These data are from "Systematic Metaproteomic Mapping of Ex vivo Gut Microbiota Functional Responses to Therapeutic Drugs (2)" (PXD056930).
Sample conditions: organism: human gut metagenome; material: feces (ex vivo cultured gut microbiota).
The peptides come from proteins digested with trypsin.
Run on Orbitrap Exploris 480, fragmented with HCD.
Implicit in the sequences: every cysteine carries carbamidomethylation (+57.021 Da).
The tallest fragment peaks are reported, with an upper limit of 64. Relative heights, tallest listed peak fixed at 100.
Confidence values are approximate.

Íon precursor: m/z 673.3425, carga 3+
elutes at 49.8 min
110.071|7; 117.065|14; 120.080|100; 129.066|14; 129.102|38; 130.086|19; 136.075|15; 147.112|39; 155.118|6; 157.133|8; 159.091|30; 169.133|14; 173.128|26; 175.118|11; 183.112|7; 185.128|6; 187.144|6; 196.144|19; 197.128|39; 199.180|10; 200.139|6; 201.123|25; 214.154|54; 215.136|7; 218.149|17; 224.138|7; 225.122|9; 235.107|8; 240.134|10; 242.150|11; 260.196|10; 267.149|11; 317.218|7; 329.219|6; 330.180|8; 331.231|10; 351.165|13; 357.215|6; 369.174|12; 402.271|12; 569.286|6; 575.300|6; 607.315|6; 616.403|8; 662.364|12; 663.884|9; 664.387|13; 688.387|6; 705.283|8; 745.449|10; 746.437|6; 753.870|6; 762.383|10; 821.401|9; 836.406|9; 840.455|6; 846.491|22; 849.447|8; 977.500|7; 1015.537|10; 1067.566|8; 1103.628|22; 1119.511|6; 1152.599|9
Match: LSFFWNAHNNVLEEVAK
Assignment confidence: firm
Also possible: none found
Modifications: none; Elemental formula: C94H136N24O26; Mass error: -0.0 ppm; Intensity explained: 42%; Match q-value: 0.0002
Annotation: imm H 110.071 | imm F 120.080 | y1-H2O 129.102 | y1-NH3 130.086 | y1 147.112 | imm W 159.091 | a2 173.128 | b2-H2O 183.112 | y2-H2O 200.139 | b2 201.123 | y2 218.149 | y3 317.218 | b3-H2O 330.180 | y5 575.300 | y6 688.387 | y13-NH3²⁺ 753.870 | y13²⁺ 762.383 | y9 1015.537 | y10 1152.599